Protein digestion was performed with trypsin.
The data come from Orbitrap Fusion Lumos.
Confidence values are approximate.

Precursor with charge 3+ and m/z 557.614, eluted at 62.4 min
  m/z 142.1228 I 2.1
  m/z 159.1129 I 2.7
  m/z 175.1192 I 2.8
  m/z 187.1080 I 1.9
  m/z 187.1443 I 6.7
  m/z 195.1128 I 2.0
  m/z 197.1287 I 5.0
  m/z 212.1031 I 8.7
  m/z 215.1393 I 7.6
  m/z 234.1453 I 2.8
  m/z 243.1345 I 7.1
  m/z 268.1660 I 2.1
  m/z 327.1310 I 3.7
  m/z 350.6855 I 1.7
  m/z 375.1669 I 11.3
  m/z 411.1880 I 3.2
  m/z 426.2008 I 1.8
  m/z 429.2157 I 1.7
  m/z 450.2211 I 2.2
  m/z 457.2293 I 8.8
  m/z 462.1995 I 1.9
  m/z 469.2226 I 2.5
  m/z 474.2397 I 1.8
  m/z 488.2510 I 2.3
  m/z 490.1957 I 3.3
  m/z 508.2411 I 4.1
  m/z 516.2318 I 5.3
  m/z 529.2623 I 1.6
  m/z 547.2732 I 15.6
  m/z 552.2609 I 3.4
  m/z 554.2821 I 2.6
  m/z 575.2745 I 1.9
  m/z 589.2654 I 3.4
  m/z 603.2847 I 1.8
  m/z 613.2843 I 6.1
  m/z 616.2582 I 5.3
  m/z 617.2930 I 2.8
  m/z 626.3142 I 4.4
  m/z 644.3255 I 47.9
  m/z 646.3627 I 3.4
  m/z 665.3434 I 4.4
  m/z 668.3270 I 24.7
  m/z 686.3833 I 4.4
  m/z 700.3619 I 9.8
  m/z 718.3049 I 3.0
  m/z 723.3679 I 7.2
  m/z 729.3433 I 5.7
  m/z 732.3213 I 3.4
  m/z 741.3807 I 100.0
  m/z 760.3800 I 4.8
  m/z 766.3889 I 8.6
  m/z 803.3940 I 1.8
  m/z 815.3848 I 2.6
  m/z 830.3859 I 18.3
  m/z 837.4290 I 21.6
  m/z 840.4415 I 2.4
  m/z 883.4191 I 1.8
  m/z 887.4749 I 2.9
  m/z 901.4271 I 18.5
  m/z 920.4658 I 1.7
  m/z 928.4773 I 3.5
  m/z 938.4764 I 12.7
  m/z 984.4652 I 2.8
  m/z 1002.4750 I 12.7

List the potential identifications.
IEVDPNYVPPPSESK, probability 0.99

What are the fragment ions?
741.3807 [y(7)] | 644.3255 [y(6)] | 668.3270 [b(6)] | 547.2732 [y(5)] | 375.1669 [int(PNY)] | 457.2293 [b(4)] | 212.1031 [int(PN)] | 215.1393 [a(2)] | 723.3679 [y(7)-H2O] | 243.1345 [b(2)] | 197.1287 [int(VP)] | 626.3142 [y(6)-H2O] | 508.2411 [int(PPPSE)] | 327.1310 [int(DPN)] | 490.1957 [int(DPNY)] | 411.1880 [int(PPSE)] | 234.1453 [y(2)] | 554.2821 [b(5)] | 840.4415 [y(8)] | 450.2211 [y(4)] | 195.1128 [int(PP)] | 426.2008 [int(VDPN)] | 529.2623 [y(5)-H2O]

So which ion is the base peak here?
Ion y(7) is the peak at m/z 741.3807: the last 7 residues (PPPSESK), charge 1+.

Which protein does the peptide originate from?
Uncharacterized protein (g.21489, A0A1B6GVQ4, Cuerna arida), residues 157 to 171 (shared; other genes: 1).

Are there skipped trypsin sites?
Zero missed sites.